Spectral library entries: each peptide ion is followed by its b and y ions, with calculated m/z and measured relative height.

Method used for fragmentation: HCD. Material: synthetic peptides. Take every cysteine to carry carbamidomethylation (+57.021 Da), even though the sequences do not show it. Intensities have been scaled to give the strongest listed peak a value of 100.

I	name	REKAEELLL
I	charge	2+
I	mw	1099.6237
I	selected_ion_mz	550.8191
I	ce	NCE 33
428.730 100 b7++
856.452 82 b7+
743.368 49 b6+
485.272 41 b8++
485.283 41 b4+
245.186 29 y2+
614.326 19 b5+
372.188 19 b6++
969.536 15 b8+
132.102 10 y1+
307.666 6 b5++
414.246 5 b3+
286.151 4 b2+

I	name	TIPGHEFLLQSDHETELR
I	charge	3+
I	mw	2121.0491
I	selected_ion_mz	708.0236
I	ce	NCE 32
954.466 100 y16++
986.454 38 y8+
288.203 37 y2+
744.378 36 y12++
808.899 34 y13++
784.395 31 y6+
1114.512 24 y9+
647.336 24 y5+
877.429 23 y14++
905.940 21 y15++
215.139 20 b2+
518.293 19 y4+
1227.596 18 y10+
175.119 18 y1+
392.701 17 y6++
614.302 15 y10++
670.844 15 y11++
899.422 13 y7+
1487.749 10 y12+
493.731 10 y8++
1340.680 9 y11+
557.760 8 y9++
450.215 3 y7++
417.246 3 y3+
1616.792 2 y13+

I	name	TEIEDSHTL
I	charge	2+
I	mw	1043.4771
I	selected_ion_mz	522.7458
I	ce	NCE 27
231.098 100 b2+
814.394 93 y7+
701.310 45 y6+
572.267 17 y5+
407.701 14 y7++
344.182 9 b3+
457.241 8 y4+
943.437 4 y8+
370.208 4 y3+
233.150 2 y2+
588.251 2 b5+
913.390 1 b8+
472.222 1 y8++

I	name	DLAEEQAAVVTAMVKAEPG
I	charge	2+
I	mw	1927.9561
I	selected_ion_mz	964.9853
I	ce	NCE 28
173.092 100 y2+
731.376 25 y7+
927.442 23 b9+
1002.529 23 y10+
828.373 23 b8+
903.460 20 y9+
757.336 19 b7+
501.267 17 y5+
1101.597 12 y11+
300.155 12 b3+
429.198 12 b4+
1172.634 11 y12+
558.241 11 b5+
1026.510 11 b10+
229.118 10 b2+
802.413 10 y8+
600.335 9 y6+
686.299 8 b6+
1243.672 6 y13+
878.943 4 b17++
814.422 4 b16++
1371.730 4 y14+
1127.558 3 b11+
302.135 3 y3+
1329.635 3 b13+
1428.704 2 b14+
1198.595 2 b12+

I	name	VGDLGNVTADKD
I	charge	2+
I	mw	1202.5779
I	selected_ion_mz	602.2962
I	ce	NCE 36
272.124 100 b3+
549.251 50 y5+
819.384 40 y8+
262.140 32 y2+
377.167 27 y3+
448.204 27 y4+
157.097 24 b2+
1104.517 22 y11+
648.320 15 y6+
932.468 13 y9+
762.363 9 y7+
556.273 8 b6+
1047.495 8 y10+
442.230 3 b5+
385.208 2 b4+
655.341 2 b7+
942.453 1 b10+
134.045 1 y1+
466.738 1 y9++

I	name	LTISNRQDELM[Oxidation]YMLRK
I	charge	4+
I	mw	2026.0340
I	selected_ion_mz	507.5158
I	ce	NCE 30
850.416 100 y13++
604.975 96 y14+++
710.402 82 y5+
215.139 76 b2+
567.280 57 y13+++
638.657 54 y15+++
547.338 40 y4+
857.437 31 y6+
416.298 29 y3+
147.113 29 y1+
485.764 20 y7++
429.222 15 y6++
529.267 13 b9++
550.286 6 y8++
806.900 6 y12++
957.482 5 y15++
627.650 5 b15+++
355.705 5 y5++
303.214 5 y2+

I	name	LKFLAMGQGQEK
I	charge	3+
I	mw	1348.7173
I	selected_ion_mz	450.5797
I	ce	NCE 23
646.315 100 y6+
461.235 57 y4+
573.376 44 b5+
589.294 22 y5+
389.182 21 y7++
777.356 17 y7+
618.824 14 y11++
323.661 14 y6++
704.416 11 b6+
242.186 8 b2+
424.700 8 y8++
848.393 7 y8+
295.151 6 y5++
554.776 6 y10++
502.339 6 b4+
761.438 6 b7+
352.712 5 b6++
147.113 5 y1+
276.155 4 y2+
404.214 3 y3+
287.192 2 b5++
381.223 2 b7++
481.242 2 y9++
389.255 2 b3+
231.121 2 y4++
602.313 1 b11++
889.496 1 b8+
473.763 1 b9++

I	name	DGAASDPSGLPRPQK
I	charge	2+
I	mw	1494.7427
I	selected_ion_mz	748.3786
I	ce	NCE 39
979.568 100 y9+
244.093 62 b3+
173.056 35 b2+
625.378 30 y5+
882.516 16 y8+
795.484 14 y7+
490.288 11 y9++
315.130 10 b4+
372.224 8 y3+
1181.627 7 y11+
1094.595 6 y10+
738.462 4 y6+
591.317 3 y11++
147.113 3 y1+
1252.664 2 y12+
402.162 2 b5+
528.325 1 y4+
517.189 1 b6+
1124.533 1 b12+
871.379 1 b10+

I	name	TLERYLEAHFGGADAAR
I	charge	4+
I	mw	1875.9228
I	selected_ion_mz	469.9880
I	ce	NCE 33
617.300 100 y7+
764.369 71 y8+
317.193 40 y3+
554.938 38 y15+++
592.632 22 y16+++
175.119 19 y1+
560.279 19 y6+
451.217 17 y9++
432.220 15 y4+
246.156 12 y2+
215.139 11 b2+
976.510 9 b8+
486.736 8 y10++
663.346 7 b5+
687.844 6 b12++
905.473 5 b7+
551.257 5 y11++
557.288 5 b9++
901.427 5 y9+
503.257 4 y5+
659.333 4 b11++
500.283 4 b4+
511.923 4 y14+++
607.799 3 y12++
382.688 3 y8++
689.331 2 y13++
776.430 2 b6+
780.876 2 b14++
723.362 1 b13++
630.822 1 b10++
216.614 1 y4++

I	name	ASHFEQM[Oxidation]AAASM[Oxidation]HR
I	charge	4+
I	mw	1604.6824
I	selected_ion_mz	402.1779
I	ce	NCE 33
175.119 100 y1+
617.282 83 y5+
546.245 77 y4+
344.663 69 y6++
312.178 66 y2+
296.135 64 b3+
309.145 63 y5++
380.182 40 y7++
572.246 37 b5+
273.626 36 y4++
700.305 32 b6+
443.204 30 b4+
688.320 25 y6+
459.213 17 y3+
159.076 16 b2+
156.593 12 y2++
350.656 12 b6++
230.110 11 y3++
230.111 11 y6+++
286.627 7 b5++
424.174 7 b7++
759.357 6 y7+
453.700 4 y8++
253.790 4 y7+++

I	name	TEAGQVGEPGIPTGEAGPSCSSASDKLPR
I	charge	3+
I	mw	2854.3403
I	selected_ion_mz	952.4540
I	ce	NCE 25
1042.507 100 y21++
908.928 62 y18++
1135.540 56 y23++
1185.074 21 y24++
586.283 17 b6+
772.347 15 b8+
487.215 12 b5+
231.098 10 b2+
1039.505 8 b11+
1107.029 8 y22++
681.328 6 y13++
1304.626 5 y12+
302.135 5 b3+
272.172 5 y2+
513.351 5 y4+
1313.132 5 y27++
965.470 5 y19++
1816.849 4 y18+
809.878 4 y16++
643.305 4 b7+
1277.614 3 y26++
359.156 3 b4+
716.846 3 y14++
1432.685 3 y14+
1361.648 3 y13+
960.511 3 y9+
652.817 2 y12++
993.981 2 y20++
781.367 2 y15++

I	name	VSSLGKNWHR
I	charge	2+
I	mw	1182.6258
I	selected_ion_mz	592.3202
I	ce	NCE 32
542.786 100 y9++
797.417 95 y6+
499.270 65 y8++
612.300 45 y4+
175.119 34 y1+
997.533 31 y8+
455.754 25 y7++
910.501 21 y7+
740.395 20 y5+
399.212 19 y6++
312.178 15 y2+
187.108 15 b2+
498.257 15 y3+
1084.565 14 y9+
274.140 11 b3+
1009.521 7 b9+
370.701 5 y5++
686.383 4 b7+
572.340 2 b6+
387.224 2 b4+
872.462 2 b8+
444.245 1 b5+
505.264 1 b9++

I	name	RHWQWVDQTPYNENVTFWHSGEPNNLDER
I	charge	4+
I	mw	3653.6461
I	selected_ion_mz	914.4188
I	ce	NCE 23
1209.541 100 y20++
619.297 58 b9++
806.696 48 y20+++
1237.586 35 b9+
568.773 32 b8++
608.305 26 b4+
1008.480 24 b7+
304.162 23 y2+
857.411 22 y7+
893.453 22 b6+
1079.483 21 y18++
1079.496 21 b26+++
504.744 20 b7++
397.696 19 b5++
1130.507 16 y10+
794.385 15 b5+
1136.538 15 b8+
851.384 14 y14++
957.940 13 y16++
1022.461 13 y17++
1161.015 12 y19++
1381.608 10 y23++
447.230 10 b6++
294.167 10 b2+
1267.566 10 y11+
1260.065 10 y21++
840.379 9 y21+++
480.247 9 b3+
1043.475 8 y9+
634.287 8 y11++
900.919 7 y15++
1453.646 6 y12+
871.400 6 b20+++
727.326 5 y12++
429.209 5 y7++
749.355 5 b11++
1194.551 4 b18++
800.861 4 y13++
870.898 4 b13++
806.376 3 b12++
175.119 3 y1+
646.315 3 y5+
927.919 3 b14++
304.656 3 b4++
1701.762 3 y14+
667.823 3 b10++
1324.094 3 y22++
419.188 2 y3+
977.453 2 b15++
986.454 2 y8+
1399.628 1 b22++
1431.142 1 y24++
1914.873 1 y16+

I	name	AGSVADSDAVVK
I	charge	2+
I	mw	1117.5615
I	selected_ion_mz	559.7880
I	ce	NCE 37
804.410 100 y8+
733.373 43 y7+
216.098 36 b3+
246.181 30 y2+
618.346 25 y6+
416.287 16 y4+
147.113 14 y1+
129.066 13 b2+
345.250 13 y3+
903.478 9 y9+
315.166 6 b4+
531.314 4 y5+
1047.532 3 y11+
990.510 2 y10+
703.289 1 b8+
588.262 1 b7+
386.203 1 b5+
452.243 1 y9++
774.326 1 b9+